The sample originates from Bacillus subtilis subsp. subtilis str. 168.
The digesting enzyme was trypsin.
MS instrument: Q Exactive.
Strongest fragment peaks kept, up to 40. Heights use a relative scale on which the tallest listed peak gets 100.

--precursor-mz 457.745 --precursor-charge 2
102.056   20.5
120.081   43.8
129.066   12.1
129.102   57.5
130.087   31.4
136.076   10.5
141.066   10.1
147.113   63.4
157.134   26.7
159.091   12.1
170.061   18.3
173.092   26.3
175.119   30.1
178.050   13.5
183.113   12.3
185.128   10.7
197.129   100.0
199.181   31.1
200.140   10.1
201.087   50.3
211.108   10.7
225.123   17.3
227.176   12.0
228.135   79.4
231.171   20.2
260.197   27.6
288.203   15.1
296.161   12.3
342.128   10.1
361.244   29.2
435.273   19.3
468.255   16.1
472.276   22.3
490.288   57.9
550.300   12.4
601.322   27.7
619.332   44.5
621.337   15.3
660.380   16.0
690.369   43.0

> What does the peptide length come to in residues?
Residues: 8.

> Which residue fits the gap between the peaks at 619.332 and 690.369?
Observed difference: 71.037. Matching residue: alanine (A). Residue mass: 71.037.

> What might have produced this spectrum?
[-17.0265]-QLAEETLK
Assignment confidence: near certain

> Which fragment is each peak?
147.113: y1, 260.197: y2, 361.244: y3, 490.288: y4, 619.332: y5, 690.369: y6, 225.123: b2, 296.161: b3, 129.102: y1-18, 130.087: y1-17, 472.276: y4-18, 601.322: y5-18, 197.129: a2, 157.134: internal-LA-28, 173.092: internal-AE-28, 185.128: internal-LA, 201.087: internal-AE, 102.056: immonium E

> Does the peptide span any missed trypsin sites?
No.